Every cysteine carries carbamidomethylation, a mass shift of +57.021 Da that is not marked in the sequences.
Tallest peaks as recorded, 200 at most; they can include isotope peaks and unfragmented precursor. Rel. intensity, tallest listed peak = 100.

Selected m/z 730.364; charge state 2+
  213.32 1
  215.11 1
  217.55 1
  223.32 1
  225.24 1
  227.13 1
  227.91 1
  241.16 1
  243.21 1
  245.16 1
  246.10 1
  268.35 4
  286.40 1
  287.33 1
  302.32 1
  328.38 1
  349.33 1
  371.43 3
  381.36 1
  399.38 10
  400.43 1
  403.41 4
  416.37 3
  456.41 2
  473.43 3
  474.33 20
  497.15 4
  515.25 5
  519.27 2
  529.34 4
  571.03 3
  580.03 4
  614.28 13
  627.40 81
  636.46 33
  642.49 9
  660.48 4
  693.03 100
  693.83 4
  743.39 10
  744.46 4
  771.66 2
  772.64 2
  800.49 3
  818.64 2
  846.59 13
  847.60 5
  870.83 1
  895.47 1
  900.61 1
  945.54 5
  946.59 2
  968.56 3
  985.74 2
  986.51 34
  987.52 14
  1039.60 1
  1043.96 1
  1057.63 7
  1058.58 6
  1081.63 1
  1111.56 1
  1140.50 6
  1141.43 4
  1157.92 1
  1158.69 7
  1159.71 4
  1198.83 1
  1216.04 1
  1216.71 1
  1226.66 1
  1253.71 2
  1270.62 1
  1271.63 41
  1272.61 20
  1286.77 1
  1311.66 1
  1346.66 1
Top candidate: WGGDVVEGWATLLG - confident
Formula: C68H98N16O20; Monoisotopic mass: 1458.7143 Da; Bonds covered: 9 of 13; Neutral mass: 1458.713 Da; Residues whose order the peaks leave open: W1-D4, L13-G14
Interpreted peaks: 403.41: y(4)+, 474.33: y(5)+, 660.48: y(6)+, 846.59: y(8)+, 945.54: y(9)+, 416.37: b(4)+, 515.25: b(5)+, 614.28: b(6)+, 743.39: b(7)+, 800.49: b(8)+, 986.51: b(9)+, 1057.63: b(10)+, 1158.69: b(11)+, 1271.63: b(12)+, 642.49: y(6)-H2O+, 497.15: b(5)-H2O+, 968.56: b(9)-H2O+, 1140.50: b(11)-H2O+, 1253.71: b(12)-H2O+, 744.46: b(7)+ M+1, 847.60: y(8)+ M+1, 946.59: y(9)+ M+1, 987.52: b(9)+ M+1, 1058.58: b(10)+ M+1, 1141.43: b(11)-H2O+ M+1, 1272.61: b(12)+ M+1

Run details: Enzyme used for proteolysis: trypsin. Instrument for these spectra: LTQ Orbitrap Velos. MS2 resolution: low (0.5 m/z tolerance).